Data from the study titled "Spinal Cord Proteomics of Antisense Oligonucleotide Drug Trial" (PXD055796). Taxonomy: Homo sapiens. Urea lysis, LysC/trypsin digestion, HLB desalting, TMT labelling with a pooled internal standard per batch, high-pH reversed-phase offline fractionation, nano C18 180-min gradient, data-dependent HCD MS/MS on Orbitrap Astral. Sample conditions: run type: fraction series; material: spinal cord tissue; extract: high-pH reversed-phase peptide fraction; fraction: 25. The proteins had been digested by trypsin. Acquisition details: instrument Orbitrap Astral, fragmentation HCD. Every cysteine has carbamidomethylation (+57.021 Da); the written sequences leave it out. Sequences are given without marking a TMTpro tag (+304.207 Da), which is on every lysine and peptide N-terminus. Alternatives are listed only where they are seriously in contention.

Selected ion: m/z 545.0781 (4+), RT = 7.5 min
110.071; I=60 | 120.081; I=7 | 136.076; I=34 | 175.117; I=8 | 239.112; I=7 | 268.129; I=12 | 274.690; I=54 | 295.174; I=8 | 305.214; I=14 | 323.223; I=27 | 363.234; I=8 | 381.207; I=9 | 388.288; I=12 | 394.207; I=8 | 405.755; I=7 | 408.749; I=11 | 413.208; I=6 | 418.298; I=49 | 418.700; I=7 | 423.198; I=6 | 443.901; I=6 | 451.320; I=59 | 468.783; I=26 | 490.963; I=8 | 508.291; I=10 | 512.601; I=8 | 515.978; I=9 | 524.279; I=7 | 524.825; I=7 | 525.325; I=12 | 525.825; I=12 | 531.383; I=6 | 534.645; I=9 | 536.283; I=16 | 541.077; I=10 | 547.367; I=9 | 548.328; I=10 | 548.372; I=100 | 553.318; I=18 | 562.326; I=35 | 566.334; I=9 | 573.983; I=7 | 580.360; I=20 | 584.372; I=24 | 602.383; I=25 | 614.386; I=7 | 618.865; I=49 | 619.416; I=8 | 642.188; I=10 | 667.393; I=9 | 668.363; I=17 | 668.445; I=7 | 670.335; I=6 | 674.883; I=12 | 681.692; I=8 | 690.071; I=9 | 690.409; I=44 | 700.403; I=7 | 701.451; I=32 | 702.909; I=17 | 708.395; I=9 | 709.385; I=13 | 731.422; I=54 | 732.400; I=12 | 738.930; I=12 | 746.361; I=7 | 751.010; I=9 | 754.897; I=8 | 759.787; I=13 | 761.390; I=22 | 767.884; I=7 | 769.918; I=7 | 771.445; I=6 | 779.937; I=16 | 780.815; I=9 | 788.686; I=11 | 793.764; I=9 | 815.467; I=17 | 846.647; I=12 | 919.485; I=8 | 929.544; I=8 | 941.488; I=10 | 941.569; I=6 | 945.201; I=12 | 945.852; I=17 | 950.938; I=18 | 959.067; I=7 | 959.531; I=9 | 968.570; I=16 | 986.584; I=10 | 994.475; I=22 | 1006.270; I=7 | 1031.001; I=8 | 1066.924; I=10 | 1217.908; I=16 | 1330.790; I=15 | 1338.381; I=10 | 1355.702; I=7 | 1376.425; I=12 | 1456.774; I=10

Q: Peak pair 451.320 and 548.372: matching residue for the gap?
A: A residue mass of 97.053, that of proline (P), matches the observed gap of 97.052.

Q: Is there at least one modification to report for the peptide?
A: No modification to report.

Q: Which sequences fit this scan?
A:
- LPSVPSTHLPAGPAPK [99%]

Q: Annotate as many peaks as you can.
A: 451.32 -> y1 | 548.37 -> y2 | 274.69 -> y2²⁺ | 619.42 -> y3 | 941.57 -> y7 | 690.41 -> y11²⁺ | 738.93 -> y12²⁺ | 418.30 -> b1 | 602.38 -> b3 | 701.45 -> b4 | 986.58 -> b7 | 562.33 -> b8²⁺ | 618.87 -> b9²⁺ | 667.39 -> b10²⁺ | 702.91 -> b11²⁺ | 731.42 -> b12²⁺ | 815.47 -> b14²⁺ | 584.37 -> b3-H2O | 968.57 -> b7-H2O | 553.32 -> b8-H2O²⁺ | 239.11 -> TH internal | 394.21 -> PAGPA internal | 423.20 -> PSTH internal | 536.28 -> PSTHL internal | 110.07 -> imm(H) | 305.21 -> whole tag

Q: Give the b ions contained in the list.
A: b1, b3, b4, b7, b8, b9, b10, b11, b12 and b14.